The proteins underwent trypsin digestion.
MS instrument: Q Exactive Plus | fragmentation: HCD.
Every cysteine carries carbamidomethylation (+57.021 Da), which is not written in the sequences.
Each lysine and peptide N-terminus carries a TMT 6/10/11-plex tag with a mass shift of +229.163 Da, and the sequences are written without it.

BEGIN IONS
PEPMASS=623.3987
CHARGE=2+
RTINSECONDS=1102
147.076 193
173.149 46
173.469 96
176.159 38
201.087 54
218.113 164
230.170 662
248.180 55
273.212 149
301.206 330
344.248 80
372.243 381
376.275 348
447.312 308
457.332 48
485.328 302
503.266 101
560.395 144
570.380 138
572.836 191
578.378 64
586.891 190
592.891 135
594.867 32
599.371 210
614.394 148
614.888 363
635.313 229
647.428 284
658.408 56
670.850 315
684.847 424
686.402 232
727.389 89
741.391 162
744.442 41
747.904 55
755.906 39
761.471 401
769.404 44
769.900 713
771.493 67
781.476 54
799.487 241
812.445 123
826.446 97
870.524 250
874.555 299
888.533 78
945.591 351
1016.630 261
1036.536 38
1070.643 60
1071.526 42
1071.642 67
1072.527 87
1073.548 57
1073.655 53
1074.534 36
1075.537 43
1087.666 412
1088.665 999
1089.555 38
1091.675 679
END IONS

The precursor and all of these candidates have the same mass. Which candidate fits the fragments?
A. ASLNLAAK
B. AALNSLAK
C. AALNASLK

Answer B: AALNSLAK.

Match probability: 99%
Fragment assignments: 230.170 is whole tag, 761.471 is y5, 372.243 is b2, 614.888 is parent-NH3++, 945.591 is y7, 376.275 is y1, 301.206 is b1, 447.312 is y2, 485.328 is b3, 874.555 is y6, 647.428 is y4, 870.524 is b7, 799.487 is b6, 686.402 is b5, 599.371 is b4, 273.212 is a1, 614.394 is parent-H2O++, 560.395 is y3, 344.248 is a2, 771.493 is a6, 658.408 is a5, 781.476 is b6-H2O, 457.332 is a3, 744.442 is y5-NH3